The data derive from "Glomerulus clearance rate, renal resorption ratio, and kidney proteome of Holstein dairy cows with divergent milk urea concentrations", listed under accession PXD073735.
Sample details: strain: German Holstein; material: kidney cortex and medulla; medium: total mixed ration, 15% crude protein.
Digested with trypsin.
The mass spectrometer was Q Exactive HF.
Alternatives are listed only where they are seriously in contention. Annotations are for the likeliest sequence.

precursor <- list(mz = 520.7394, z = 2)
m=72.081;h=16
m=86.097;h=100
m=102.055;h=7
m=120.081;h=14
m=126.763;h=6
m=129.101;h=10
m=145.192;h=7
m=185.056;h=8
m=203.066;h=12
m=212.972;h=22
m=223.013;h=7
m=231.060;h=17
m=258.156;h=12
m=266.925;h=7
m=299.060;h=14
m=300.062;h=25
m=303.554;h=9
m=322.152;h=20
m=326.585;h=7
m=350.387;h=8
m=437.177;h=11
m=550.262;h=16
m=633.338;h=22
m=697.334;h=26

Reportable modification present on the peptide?
Yes, oxidation on M7.

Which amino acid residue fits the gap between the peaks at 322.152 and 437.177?
Taking the difference yields 115.025, in agreement with aspartate (D), residue mass 115.027.

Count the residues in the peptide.
A total of 8 residues.

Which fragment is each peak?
[(322.152, "y2+"), (437.177, "y3+"), (550.262, "y4+"), (697.334, "y5+"), (231.060, "b2+"), (258.156, "y2-CH4SO+"), (203.066, "a2+"), (86.097, "imm. L/I"), (120.081, "imm. F")]

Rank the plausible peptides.
* DDIFLDM(ox)R - 99%

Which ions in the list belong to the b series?
b2.

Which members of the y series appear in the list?
y2, y3, y4 and y5.

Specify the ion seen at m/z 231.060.
m/z 231.060 is identified as b2+, representing the first 2 residues (DD), charge 1+.

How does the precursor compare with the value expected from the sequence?
The mass error is -0.2 ppm, as the calculated m/z is 520.7395.